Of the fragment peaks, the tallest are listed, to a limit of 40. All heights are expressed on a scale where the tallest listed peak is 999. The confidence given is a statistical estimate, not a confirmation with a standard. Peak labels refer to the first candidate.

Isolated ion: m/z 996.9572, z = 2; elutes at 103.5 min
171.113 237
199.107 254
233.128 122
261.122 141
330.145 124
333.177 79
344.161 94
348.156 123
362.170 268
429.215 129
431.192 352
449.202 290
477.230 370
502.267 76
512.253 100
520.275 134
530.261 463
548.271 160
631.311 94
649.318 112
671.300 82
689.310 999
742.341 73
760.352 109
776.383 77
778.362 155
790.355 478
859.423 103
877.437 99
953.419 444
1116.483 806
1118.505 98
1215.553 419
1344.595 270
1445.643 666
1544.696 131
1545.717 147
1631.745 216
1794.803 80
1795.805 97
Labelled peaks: y3 333.177, y5 477.230, y7 689.310, y8 790.355, y9 953.419, y10 1116.483, y11 1215.553, y12 1344.595, y13 1445.643, y15 1631.745, y16 1794.803, b2 199.107, b3 362.170, b4 449.202, b5 548.271, b6 649.318, b7 778.362, b8 877.437, y7-18 671.300, b3-18 344.161, b4-18 431.192, b5-18 530.261, b6-18 631.311, b7-18 760.352, b8-18 859.423, a2 171.113, a5 520.275, int(PY-28) 233.128, int(PY) 261.122, int(PYS-18) 330.145, int(PYS) 348.156, y16 isotope 1795.805
ID: TPYSVTEVYYTPDGSGEK, probability 99%
Elemental formula: C89H129N19O33
Theoretical neutral mass: 1991.9000 Da
Precursor error: -0.1 ppm
Share of listed intensity explained: 91%
Source protein: Uncharacterized protein aq_914 (aq_914, O67059)
Protein positions: 60-77
Observed mass: 1991.900 Da

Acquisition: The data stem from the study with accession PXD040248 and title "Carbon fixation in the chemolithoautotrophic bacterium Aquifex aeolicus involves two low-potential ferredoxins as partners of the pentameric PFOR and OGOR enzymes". The origin of the sample is Aquifex aeolicus. Sample details: strain: VF5; material: cells; medium: SME mineral medium with thiosulfate under H2/CO2; time: late exponential phase; extract: total protein extract (5% SDS), S-Trap digestion. The sample was digested using trypsin. Acquired on Q Exactive with HCD.